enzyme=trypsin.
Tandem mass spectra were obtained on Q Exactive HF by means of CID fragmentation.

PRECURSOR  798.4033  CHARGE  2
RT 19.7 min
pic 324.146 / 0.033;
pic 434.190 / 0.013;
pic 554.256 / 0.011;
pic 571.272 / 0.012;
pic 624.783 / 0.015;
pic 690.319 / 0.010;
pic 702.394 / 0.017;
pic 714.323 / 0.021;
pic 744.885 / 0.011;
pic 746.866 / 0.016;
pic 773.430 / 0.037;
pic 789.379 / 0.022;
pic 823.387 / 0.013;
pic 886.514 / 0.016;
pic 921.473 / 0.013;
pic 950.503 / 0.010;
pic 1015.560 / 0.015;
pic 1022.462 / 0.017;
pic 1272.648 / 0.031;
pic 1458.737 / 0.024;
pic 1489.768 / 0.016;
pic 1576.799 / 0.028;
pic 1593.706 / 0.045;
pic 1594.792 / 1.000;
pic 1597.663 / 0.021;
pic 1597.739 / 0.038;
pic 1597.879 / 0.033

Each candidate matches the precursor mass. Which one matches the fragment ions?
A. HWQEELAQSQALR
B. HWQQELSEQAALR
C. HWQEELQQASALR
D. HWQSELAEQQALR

HWQEELAQSQALR, listed as A.

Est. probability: 99%
Matched peaks:
| m/z | ion |
|---|---|
| 773.430 | y7 |
| 324.146 | b2 |
| 1272.648 | y11 |
| 1458.737 | y12 |
| 1022.462 | b8 |
| 702.394 | y6 |
| 886.514 | y8 |
| 1015.560 | y9 |
| 823.387 | b6 |
| 434.190 | b3-H2O |